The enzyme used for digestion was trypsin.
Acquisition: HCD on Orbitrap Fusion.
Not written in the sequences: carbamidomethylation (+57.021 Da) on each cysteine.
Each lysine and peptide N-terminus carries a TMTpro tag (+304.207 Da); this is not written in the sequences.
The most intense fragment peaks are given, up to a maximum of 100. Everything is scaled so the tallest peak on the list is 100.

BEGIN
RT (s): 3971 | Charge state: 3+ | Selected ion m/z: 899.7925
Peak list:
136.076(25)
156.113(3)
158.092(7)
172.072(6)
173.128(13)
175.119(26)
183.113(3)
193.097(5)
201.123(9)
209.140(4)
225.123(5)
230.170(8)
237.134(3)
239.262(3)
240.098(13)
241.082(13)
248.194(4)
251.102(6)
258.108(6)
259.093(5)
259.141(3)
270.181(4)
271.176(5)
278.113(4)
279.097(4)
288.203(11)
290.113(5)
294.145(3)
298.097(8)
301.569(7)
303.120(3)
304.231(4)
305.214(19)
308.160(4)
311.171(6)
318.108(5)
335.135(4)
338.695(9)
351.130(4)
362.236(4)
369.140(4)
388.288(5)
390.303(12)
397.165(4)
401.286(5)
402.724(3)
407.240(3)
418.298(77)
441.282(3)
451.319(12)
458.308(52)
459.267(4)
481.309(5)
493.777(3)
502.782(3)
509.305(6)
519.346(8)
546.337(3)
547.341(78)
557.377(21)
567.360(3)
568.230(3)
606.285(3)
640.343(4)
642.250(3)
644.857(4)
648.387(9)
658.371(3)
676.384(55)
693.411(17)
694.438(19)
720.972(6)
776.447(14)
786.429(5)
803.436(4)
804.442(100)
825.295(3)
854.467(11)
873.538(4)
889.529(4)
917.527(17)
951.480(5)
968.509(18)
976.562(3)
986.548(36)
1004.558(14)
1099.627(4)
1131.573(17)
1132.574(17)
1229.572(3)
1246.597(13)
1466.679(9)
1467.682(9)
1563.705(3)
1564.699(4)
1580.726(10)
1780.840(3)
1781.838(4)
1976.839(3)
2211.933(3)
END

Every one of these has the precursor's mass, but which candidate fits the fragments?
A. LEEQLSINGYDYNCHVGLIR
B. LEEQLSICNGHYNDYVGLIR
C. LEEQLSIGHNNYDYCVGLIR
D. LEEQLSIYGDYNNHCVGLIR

A, LEEQLSINGYDYNCHVGLIR. Matched fragment ions of the b and y series: 19 for A, 13 for B, 13 for C and 15 for D.

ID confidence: 0.99
Labelled peaks: Imm-Y at 136.076, y1-NH3+ at 158.092, int. NG at 172.072, int. LS-CO at 173.128, y1+ at 175.119, int. LS-H2O at 183.113, int. LS at 201.123, int. HV-CO at 209.140, int. HV at 237.134, int. EQ-H2O at 240.098, int. EE-H2O at 241.082, int. YD-CO at 251.102, int. EQ at 258.108, int. EE at 259.093, int. VGL at 270.181, y2-NH3+ at 271.176, int. YN at 278.113, int. YD at 279.097, y2+ at 288.203, int. CH at 298.097, cleaved tag at 305.214, int. NGY at 335.135, a1+ at 390.303, int. CHV at 397.165, y3+ at 401.286, int. HVGL at 407.240, b1+ at 418.298, y4-NH3+ at 441.282, y4+ at 458.308, a2+ at 519.346, b2+ at 547.341, y5+ at 557.377, a3+ at 648.387, b3-H2O+ at 658.371, b3+ at 676.384, y6+ at 694.438, a4+ at 776.447, b4-H2O+ at 786.429, b4+ at 804.442, y7+ at 854.467, a5+ at 889.529, b5+ at 917.527, y8-NH3+ at 951.480, y8+ at 968.509, a6+ at 976.562, b6-H2O+ at 986.548, b6+ at 1004.558, b7-H2O+ at 1099.627, y9+ at 1131.573, y9+ 13C at 1132.574, y10-NH3+ at 1229.572, y10+ at 1246.597, y12+ at 1466.679, y12+ 13C at 1467.682, y13-NH3+ at 1563.705, y13-NH3+ 13C at 1564.699, y13+ at 1580.726, y15+ at 1780.840, y15+ 13C at 1781.838